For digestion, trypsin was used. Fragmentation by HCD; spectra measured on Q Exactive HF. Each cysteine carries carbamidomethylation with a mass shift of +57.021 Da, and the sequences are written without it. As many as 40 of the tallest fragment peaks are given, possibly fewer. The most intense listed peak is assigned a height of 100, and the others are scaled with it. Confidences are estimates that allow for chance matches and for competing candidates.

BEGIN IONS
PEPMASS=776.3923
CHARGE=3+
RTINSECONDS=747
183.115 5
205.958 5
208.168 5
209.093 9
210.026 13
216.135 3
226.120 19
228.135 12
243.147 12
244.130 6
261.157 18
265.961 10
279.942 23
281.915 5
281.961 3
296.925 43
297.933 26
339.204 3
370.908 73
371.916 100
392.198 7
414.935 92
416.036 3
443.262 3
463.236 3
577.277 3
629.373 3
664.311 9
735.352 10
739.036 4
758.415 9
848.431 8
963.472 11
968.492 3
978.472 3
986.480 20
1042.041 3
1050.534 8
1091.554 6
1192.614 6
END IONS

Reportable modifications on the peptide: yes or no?
The answer is no.

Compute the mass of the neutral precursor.
Subtract 1.00728 from the m/z and multiply the result by 3: 2326.155 Da.

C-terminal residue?
K = lysine.

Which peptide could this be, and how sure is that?
INKSENFSSKTKDLASNAMNK, probability 0.99

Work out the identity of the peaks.
228.135 (b2), 243.147 (y2-H2O), 244.130 (y2-NH3), 261.157 (y2), 339.204 (b3-NH3), 392.198 (y3), 443.262 (b4), 463.236 (y4), 577.277 (y5), 664.311 (y6), 735.352 (y7), 848.431 (y8), 963.472 (y9), 968.492 (b18^2+), 986.480 (y18^2+), 1050.534 (y19^2+), 1091.554 (y10), 1192.614 (y11)

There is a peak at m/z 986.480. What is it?
m/z 986.480: y18^2+, the last 18 residues (SENFSSKTKDLASNAMNK), charge 2+.